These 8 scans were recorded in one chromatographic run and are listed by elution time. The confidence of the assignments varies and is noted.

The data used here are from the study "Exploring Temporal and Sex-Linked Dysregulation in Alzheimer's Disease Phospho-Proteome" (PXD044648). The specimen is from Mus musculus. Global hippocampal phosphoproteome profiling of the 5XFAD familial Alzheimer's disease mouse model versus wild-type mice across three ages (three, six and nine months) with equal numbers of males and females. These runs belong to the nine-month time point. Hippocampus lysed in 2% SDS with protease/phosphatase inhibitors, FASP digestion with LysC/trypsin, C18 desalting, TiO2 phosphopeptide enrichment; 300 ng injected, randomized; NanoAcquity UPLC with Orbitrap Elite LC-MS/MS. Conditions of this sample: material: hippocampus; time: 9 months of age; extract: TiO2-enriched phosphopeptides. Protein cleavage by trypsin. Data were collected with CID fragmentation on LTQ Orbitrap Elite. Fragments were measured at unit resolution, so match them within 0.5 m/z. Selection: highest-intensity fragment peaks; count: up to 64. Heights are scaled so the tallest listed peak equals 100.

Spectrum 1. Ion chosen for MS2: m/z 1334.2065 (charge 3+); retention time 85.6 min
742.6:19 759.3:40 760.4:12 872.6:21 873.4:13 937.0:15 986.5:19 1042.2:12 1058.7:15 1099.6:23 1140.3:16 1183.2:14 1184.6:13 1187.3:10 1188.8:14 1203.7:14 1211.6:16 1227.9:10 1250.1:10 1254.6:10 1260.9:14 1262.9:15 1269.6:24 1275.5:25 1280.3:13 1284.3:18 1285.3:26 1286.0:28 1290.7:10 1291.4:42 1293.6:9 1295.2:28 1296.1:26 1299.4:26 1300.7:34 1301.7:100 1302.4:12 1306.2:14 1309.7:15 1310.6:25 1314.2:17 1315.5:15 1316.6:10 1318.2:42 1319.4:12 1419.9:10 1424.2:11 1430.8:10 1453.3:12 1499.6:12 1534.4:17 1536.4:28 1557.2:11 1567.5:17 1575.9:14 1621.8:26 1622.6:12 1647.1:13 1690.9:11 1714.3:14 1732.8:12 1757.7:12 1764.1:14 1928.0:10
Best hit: DETEYEYS[Phospho]GSEEEEEENDSGEPSSILNLPGESTLR - 0.30; else DET[Phospho]EYEYSGSEEEEEENDSGEPSSILNLPGESTLR - 0.15; else DETEYEY[Phospho]SGSEEEEEENDSGEPSSILNLPGESTLR - 0.15; else DETEY[Phospho]EYSGSEEEEEENDSGEPSSILNLPGESTLR - 0.15; else none of these - 0.25
These differ only in where the modification sits.
Peak identities (top candidate):
742.6 19 unknown
759.3 40 y7
760.4 12 y7 iso1
872.6 21 y8
873.4 13 y8 iso1
937.0 15 unknown
986.5 19 y9
1042.2 12 unknown
1058.7 15 unknown
1099.6 23 y10
1140.3 16 unknown
1183.2 14 unknown
1184.6 13 unknown
1187.3 10 y22²⁺
1188.8 14 unknown
1203.7 14 unknown
1211.6 16 unknown
1227.9 10 unknown
1250.1 10 unknown
1254.6 10 unknown
1260.9 14 unknown
1262.9 15 unknown
1269.6 24 unknown
1275.5 25 unknown
1280.3 13 unknown
1284.3 18 unknown
1285.3 26 unknown
1286.0 28 unknown
1290.7 10 unknown
1291.4 42 unknown
1293.6 9 unknown
1295.2 28 unknown
1296.1 26 unknown
1299.4 26 unknown
1300.7 34 unknown
1301.7 100 p-H3PO4³⁺
1302.4 12 b23-H3PO4²⁺
1306.2 14 unknown
1309.7 15 unknown
1310.6 25 unknown
1314.2 17 unknown
1315.5 15 unknown
1316.6 10 unknown
1318.2 42 unknown
1319.4 12 unknown
1419.9 10 unknown
1424.2 11 y26²⁺
1430.8 10 unknown
1453.3 12 unknown
1499.6 12 unknown
1534.4 17 unknown
1536.4 28 y28²⁺
1557.2 11 unknown
1567.5 17 unknown
1575.9 14 unknown
1621.8 26 b28²⁺
1622.6 12 unknown
1647.1 13 unknown
1690.9 11 unknown
1714.3 14 b31-H3PO4²⁺
1732.8 12 unknown
1757.7 12 b32-H3PO4²⁺ or b14
1764.1 14 y31²⁺
1928.0 10 unknown

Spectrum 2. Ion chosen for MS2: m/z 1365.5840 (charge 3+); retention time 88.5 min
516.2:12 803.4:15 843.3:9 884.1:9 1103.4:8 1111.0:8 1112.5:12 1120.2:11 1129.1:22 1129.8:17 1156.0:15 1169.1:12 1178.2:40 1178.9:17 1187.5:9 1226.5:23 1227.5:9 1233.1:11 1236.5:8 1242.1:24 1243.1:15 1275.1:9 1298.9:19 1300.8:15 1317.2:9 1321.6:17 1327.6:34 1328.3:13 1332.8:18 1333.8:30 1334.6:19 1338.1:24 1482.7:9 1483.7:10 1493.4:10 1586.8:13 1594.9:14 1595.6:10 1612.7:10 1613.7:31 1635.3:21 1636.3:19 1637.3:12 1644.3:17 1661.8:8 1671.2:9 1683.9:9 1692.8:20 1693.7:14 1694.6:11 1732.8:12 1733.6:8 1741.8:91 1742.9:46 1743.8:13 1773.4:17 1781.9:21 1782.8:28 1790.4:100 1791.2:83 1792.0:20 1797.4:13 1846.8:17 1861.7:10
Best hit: DSALEPVNGEVMDAALKPS[Phospho]LTTEDEDS[Phospho]TSEGLEEDLK - 0.15; else DSALEPVNGEVMDAALKPSLTTEDEDS[Phospho]TS[Phospho]EGLEEDLK - 0.10; else DSALEPVNGEVMDAALKPS[Phospho]LTTEDEDSTS[Phospho]EGLEEDLK - 0.10; else DSALEPVNGEVMDAALKPSLTTEDEDS[Phospho]T[Phospho]SEGLEEDLK - 0.05; else none of these - 0.60
These differ only in where the modification sits.
Peak identities (top candidate):
516.2 12 b5
803.4 15 y7
843.3 9 unknown
884.1 9 unknown
1103.4 8 y10-NH3
1111.0 8 unknown
1112.5 12 unknown
1120.2 11 unknown
1129.1 22 unknown
1129.8 17 y19²⁺
1156.0 15 unknown
1169.1 12 y20-H2O²⁺
1178.2 40 y20²⁺
1178.9 17 unknown
1187.5 9 unknown
1226.5 23 unknown
1227.5 9 unknown
1233.1 11 unknown
1236.5 8 unknown
1242.1 24 y21²⁺
1243.1 15 unknown
1275.1 9 unknown
1298.9 19 unknown
1300.8 15 unknown
1317.2 9 unknown
1321.6 17 unknown
1327.6 34 y36³⁺
1328.3 13 unknown
1332.8 18 unknown
1333.8 30 y23²⁺
1334.6 19 unknown
1338.1 24 b25-H2O²⁺
1482.7 9 b15-NH3
1483.7 10 unknown
1493.4 10 y27-H3PO4²⁺
1586.8 13 unknown
1594.9 14 unknown
1595.6 10 b16-NH3
1612.7 10 b16
1613.7 31 unknown
1635.3 21 y29²⁺
1636.3 19 unknown
1637.3 12 unknown
1644.3 17 unknown
1661.8 8 unknown
1671.2 9 unknown
1683.9 9 unknown
1692.8 20 unknown
1693.7 14 unknown
1694.6 11 unknown
1732.8 12 unknown
1733.6 8 unknown
1741.8 91 y31²⁺
1742.9 46 unknown
1743.8 13 unknown
1773.4 17 unknown
1781.9 21 unknown
1782.8 28 unknown
1790.4 100 y32²⁺
1791.2 83 unknown
1792.0 20 unknown
1797.4 13 unknown
1846.8 17 unknown
1861.7 10 unknown

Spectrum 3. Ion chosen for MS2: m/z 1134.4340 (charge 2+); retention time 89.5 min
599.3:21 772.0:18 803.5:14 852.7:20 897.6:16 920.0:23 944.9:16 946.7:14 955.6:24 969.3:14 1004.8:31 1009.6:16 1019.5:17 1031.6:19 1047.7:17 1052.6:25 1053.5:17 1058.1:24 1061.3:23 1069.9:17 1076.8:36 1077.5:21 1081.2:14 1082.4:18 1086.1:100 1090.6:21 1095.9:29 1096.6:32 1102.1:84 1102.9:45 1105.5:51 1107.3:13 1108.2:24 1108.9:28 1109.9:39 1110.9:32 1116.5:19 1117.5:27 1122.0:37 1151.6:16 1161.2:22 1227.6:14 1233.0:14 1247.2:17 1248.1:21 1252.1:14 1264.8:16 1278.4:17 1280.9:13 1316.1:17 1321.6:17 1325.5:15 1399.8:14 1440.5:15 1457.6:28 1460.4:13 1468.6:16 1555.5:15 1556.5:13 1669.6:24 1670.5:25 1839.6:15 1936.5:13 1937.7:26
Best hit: unassigned

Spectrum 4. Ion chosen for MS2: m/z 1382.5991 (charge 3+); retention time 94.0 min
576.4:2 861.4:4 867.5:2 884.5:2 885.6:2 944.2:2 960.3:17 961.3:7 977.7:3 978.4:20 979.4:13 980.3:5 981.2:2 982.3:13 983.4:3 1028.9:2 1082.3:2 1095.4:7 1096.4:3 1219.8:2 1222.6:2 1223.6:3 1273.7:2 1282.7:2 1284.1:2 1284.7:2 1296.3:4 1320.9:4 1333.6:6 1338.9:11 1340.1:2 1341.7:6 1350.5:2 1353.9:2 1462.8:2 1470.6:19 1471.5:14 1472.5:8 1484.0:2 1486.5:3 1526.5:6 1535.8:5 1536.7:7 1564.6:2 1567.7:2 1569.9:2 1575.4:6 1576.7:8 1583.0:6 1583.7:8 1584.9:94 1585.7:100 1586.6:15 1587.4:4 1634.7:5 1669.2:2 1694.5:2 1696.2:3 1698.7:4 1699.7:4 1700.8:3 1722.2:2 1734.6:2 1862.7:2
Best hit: SESGEEM[Oxidation]LVPFQDAPVEVEENTELPDYLPEDES[Phospho]PTK - 0.80; else SESGEEM[Oxidation]LVPFQDAPVEVEENTELPDYLPEDESPT[Phospho]K - 0.05
These differ only in where the modification sits.
Taxon: Mus musculus
Peak identities (top candidate):
576.4 2 unknown
861.4 4 unknown
867.5 2 unknown
884.5 2 y8-H3PO4
885.6 2 unknown
944.2 2 unknown
960.3 17 b9-H2O
961.3 7 b9-H2O iso1
977.7 3 unknown
978.4 20 b9
979.4 13 b9 iso1
980.3 5 unknown
981.2 2 unknown
982.3 13 y8
983.4 3 y8 iso1
1028.9 2 unknown
1082.3 2 unknown
1095.4 7 y9
1096.4 3 y9 iso1
1219.8 2 unknown
1222.6 2 b11
1223.6 3 unknown
1273.7 2 unknown
1282.7 2 unknown
1284.1 2 unknown
1284.7 2 unknown
1296.3 4 unknown
1320.9 4 unknown
1333.6 6 b12-NH3
1338.9 11 b24²⁺
1340.1 2 unknown
1341.7 6 unknown
1350.5 2 b12
1353.9 2 unknown
1462.8 2 y25²⁺
1470.6 19 y12
1471.5 14 y12 iso1
1472.5 8 unknown
1484.0 2 unknown
1486.5 3 unknown
1526.5 6 unknown
1535.8 5 y27-H3PO4²⁺
1536.7 7 b14
1564.6 2 unknown
1567.7 2 unknown
1569.9 2 unknown
1575.4 6 unknown
1576.7 8 unknown
1583.0 6 unknown
1583.7 8 y13
1584.9 94 y27²⁺
1585.7 100 y28-H3PO4²⁺
1586.6 15 unknown
1587.4 4 unknown
1634.7 5 y28²⁺
1669.2 2 unknown
1694.5 2 unknown
1696.2 3 unknown
1698.7 4 unknown
1699.7 4 unknown
1700.8 3 unknown
1722.2 2 unknown
1734.6 2 unknown
1862.7 2 unknown

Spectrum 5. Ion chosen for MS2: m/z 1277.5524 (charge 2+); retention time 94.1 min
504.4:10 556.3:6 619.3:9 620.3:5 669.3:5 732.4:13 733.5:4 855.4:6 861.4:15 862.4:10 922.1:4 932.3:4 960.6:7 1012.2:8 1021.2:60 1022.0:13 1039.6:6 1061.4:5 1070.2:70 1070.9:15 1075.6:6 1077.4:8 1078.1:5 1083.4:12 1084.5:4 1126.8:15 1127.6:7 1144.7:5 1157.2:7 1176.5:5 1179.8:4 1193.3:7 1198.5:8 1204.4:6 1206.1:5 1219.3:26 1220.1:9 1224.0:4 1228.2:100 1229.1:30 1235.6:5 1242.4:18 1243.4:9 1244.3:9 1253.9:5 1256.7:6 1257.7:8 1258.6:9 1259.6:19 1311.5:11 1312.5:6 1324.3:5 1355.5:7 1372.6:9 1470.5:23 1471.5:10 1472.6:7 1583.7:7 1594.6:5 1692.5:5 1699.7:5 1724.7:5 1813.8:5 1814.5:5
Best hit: unidentified

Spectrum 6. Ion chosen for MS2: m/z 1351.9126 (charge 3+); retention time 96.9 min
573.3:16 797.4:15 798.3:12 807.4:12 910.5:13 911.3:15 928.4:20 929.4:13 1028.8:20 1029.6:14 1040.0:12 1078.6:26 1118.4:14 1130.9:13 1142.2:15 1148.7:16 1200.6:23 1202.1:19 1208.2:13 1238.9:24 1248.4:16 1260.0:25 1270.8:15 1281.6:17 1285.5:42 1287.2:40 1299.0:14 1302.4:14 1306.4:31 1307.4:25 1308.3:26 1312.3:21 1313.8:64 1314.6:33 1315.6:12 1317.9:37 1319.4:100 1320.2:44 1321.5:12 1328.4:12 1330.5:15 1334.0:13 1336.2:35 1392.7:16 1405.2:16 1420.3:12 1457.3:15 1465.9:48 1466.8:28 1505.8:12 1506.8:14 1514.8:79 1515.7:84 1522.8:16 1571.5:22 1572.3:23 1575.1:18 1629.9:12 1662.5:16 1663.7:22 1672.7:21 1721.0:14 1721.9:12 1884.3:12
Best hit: EFGIS[Phospho]PSDIPFSQGGGSRPDLS[Phospho]PSYDYDDFSPSITR - 0.70; else EFGIS[Phospho]PSDIPFSQGGGSRPDLSPS[Phospho]YDYDDFSPSITR - 0.05; else EFGIS[Phospho]PSDIPFSQGGGS[Phospho]RPDLSPSYDYDDFSPSITR - 0.05; else none of these - 0.20
These differ only in where the modification sits.
Peak identities (top candidate):
573.3 16 y5
797.4 15 unknown
798.3 12 unknown
807.4 12 y7
910.5 13 unknown
911.3 15 unknown
928.4 20 b9-H3PO4
929.4 13 b9-H3PO4 iso1
1028.8 20 unknown
1029.6 14 unknown
1040.0 12 unknown
1078.6 26 unknown
1118.4 14 unknown
1130.9 13 unknown
1142.2 15 unknown
1148.7 16 unknown
1200.6 23 y10
1202.1 19 unknown
1208.2 13 unknown
1238.9 24 unknown
1248.4 16 unknown
1260.0 25 y34³⁺
1270.8 15 unknown
1281.6 17 unknown
1285.5 42 y23²⁺
1287.2 40 unknown
1299.0 14 unknown
1302.4 14 unknown
1306.4 31 unknown
1307.4 25 unknown
1308.3 26 unknown
1312.3 21 unknown
1313.8 64 unknown
1314.6 33 unknown
1315.6 12 unknown
1317.9 37 unknown
1319.4 100 p-H3PO4³⁺
1320.2 44 unknown
1321.5 12 unknown
1328.4 12 unknown
1330.5 15 unknown
1334.0 13 unknown
1336.2 35 unknown
1392.7 16 y25²⁺
1405.2 16 unknown
1420.3 12 unknown
1457.3 15 y26-H2O²⁺
1465.9 48 y27-H3PO4²⁺ or y26²⁺
1466.8 28 unknown
1505.8 12 y27-H2O²⁺
1506.8 14 unknown
1514.8 79 y27²⁺
1515.7 84 unknown
1522.8 16 unknown
1571.5 22 y28²⁺
1572.3 23 unknown
1575.1 18 b29-H3PO4²⁺
1629.9 12 unknown
1662.5 16 y14
1663.7 22 unknown
1672.7 21 unknown
1721.0 14 y31²⁺
1721.9 12 unknown
1884.3 12 unknown

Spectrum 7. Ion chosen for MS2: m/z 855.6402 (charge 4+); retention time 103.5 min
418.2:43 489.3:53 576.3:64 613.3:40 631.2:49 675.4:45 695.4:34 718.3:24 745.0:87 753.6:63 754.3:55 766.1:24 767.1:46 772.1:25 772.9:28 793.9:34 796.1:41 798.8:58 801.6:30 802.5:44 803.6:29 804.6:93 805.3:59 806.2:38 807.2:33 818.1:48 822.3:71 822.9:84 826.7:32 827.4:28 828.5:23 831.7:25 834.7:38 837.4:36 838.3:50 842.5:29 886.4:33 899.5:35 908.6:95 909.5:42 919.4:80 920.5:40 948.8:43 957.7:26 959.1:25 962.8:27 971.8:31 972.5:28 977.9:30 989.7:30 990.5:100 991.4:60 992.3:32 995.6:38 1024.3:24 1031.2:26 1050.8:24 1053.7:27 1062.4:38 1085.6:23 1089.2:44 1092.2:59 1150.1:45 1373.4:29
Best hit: HLS[Phospho]NVSSTGSIDM[Oxidation]VDS[Phospho]PQLATLADEVSASLAK - 0.15; else HLS[Phospho]NVSS[Phospho]TGSIDM[Oxidation]VDSPQLATLADEVSASLAK - 0.10; else HLSNVSSTGS[Phospho]IDM[Oxidation]VDS[Phospho]PQLATLADEVSASLAK - 0.10; else HLS[Phospho]NVSSTGS[Phospho]IDM[Oxidation]VDSPQLATLADEVSASLAK - 0.10; else none of these - 0.55
These differ only in where the modification sits.
Peak identities (top candidate):
418.2 43 y4 or b3
489.3 53 y5
576.3 64 y6
613.3 40 unknown
631.2 49 b5
675.4 45 y7
695.4 34 unknown
718.3 24 b6
745.0 87 unknown
753.6 63 unknown
754.3 55 unknown
766.1 24 unknown
767.1 46 unknown
772.1 25 unknown
772.9 28 unknown
793.9 34 unknown
796.1 41 unknown
798.8 58 unknown
801.6 30 unknown
802.5 44 unknown
803.6 29 unknown
804.6 93 unknown
805.3 59 b7
806.2 38 b7 iso1
807.2 33 unknown
818.1 48 unknown
822.3 71 unknown
822.9 84 unknown
826.7 32 unknown
827.4 28 unknown
828.5 23 unknown
831.7 25 unknown
834.7 38 unknown
837.4 36 unknown
838.3 50 unknown
842.5 29 unknown
886.4 33 unknown
899.5 35 unknown
908.6 95 unknown
909.5 42 unknown
919.4 80 y9
920.5 40 y9 iso1
948.8 43 unknown
957.7 26 unknown
959.1 25 unknown
962.8 27 unknown
971.8 31 unknown
972.5 28 y10-H2O
977.9 30 unknown
989.7 30 unknown
990.5 100 y10
991.4 60 y10 iso1
992.3 32 unknown
995.6 38 unknown
1024.3 24 b19-H3PO4²⁺
1031.2 26 unknown
1050.8 24 unknown
1053.7 27 unknown
1062.4 38 unknown
1085.6 23 y11-H2O
1089.2 44 unknown
1092.2 59 unknown
1150.1 45 unknown
1373.4 29 b25²⁺ or b26-H3PO4²⁺

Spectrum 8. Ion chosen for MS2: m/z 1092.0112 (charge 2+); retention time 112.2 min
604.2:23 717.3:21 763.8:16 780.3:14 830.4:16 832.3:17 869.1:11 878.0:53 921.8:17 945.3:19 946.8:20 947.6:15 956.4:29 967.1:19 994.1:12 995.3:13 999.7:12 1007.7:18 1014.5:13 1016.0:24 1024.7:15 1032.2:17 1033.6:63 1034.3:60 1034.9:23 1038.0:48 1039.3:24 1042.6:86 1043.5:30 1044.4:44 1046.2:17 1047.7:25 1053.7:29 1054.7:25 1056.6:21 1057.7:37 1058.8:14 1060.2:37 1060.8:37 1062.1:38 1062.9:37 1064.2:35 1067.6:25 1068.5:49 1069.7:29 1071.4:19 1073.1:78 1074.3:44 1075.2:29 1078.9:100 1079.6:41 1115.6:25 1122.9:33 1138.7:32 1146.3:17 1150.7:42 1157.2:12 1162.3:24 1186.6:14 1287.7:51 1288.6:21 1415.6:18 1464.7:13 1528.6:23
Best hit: S[Phospho]SSSPELQTLQDILGDLGDK - 0.45; else SSSS[Phospho]PELQTLQDILGDLGDK - 0.35; else SS[Phospho]SSPELQTLQDILGDLGDK - 0.10; else SSS[Phospho]SPELQTLQDILGDLGDK - 0.10
These differ only in where the modification sits.
Taxon: Mus musculus
Peak identities (top candidate):
604.2 23 y6
717.3 21 y7
763.8 16 unknown
780.3 14 unknown
830.4 16 y8
832.3 17 unknown
869.1 11 unknown
878.0 53 y16²⁺
921.8 17 y17²⁺
945.3 19 y9
946.8 20 unknown
947.6 15 unknown
956.4 29 unknown
967.1 19 unknown
994.1 12 unknown
995.3 13 unknown
999.7 12 unknown
1007.7 18 unknown
1014.5 13 unknown
1016.0 24 unknown
1024.7 15 unknown
1032.2 17 unknown
1033.6 63 unknown
1034.3 60 unknown
1034.9 23 unknown
1038.0 48 unknown
1039.3 24 unknown
1042.6 86 p-H3PO4²⁺
1043.5 30 unknown
1044.4 44 unknown
1046.2 17 unknown
1047.7 25 unknown
1053.7 29 unknown
1054.7 25 unknown
1056.6 21 y10-NH3
1057.7 37 unknown
1058.8 14 unknown
1060.2 37 unknown
1060.8 37 unknown
1062.1 38 unknown
1062.9 37 unknown
1064.2 35 unknown
1067.6 25 unknown
1068.5 49 unknown
1069.7 29 unknown
1071.4 19 unknown
1073.1 78 unknown
1074.3 44 unknown
1075.2 29 unknown
1078.9 100 unknown
1079.6 41 unknown
1115.6 25 unknown
1122.9 33 unknown
1138.7 32 unknown
1146.3 17 unknown
1150.7 42 unknown
1157.2 12 unknown
1162.3 24 unknown
1186.6 14 y11
1287.7 51 y12
1288.6 21 y12 iso1
1415.6 18 y13
1464.7 13 unknown
1528.6 23 y14